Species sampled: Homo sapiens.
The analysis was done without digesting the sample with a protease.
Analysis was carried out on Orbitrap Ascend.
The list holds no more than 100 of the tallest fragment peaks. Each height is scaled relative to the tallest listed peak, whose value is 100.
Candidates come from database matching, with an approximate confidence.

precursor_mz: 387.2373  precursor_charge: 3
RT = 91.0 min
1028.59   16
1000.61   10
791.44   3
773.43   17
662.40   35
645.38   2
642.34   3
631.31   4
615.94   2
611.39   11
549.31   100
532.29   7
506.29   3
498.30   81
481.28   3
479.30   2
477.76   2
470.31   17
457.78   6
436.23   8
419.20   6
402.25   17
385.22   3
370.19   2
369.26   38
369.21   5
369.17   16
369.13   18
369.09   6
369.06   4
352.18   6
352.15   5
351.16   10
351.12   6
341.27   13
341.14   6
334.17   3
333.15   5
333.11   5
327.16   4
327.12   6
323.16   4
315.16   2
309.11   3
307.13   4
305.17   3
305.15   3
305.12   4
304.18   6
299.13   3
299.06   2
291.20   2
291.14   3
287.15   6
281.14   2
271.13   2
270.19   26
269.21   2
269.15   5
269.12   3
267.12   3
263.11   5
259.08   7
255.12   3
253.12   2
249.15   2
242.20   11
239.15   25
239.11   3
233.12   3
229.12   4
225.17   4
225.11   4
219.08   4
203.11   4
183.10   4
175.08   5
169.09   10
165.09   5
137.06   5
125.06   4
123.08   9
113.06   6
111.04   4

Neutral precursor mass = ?
That works out to 1158.690 Da: (m/z − 1.00728) × 3.

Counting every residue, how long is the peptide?
The peptide is 9 residues long.

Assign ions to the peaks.
229.12  y2-NH3
242.20  a2
270.19  b2
304.18  int(FR)
341.27  a3
369.26  b3
385.22  y3-NH3
402.25  y3
457.78  b7²⁺
470.31  a4
481.28  b4-NH3
498.30  b4
506.29  b8-NH3²⁺
532.29  y4-NH3
549.31  y4
611.39  b5
662.40  y5
773.43  y6-H2O
791.44  y6

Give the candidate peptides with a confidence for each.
{"RIVELFRNL": 0.99}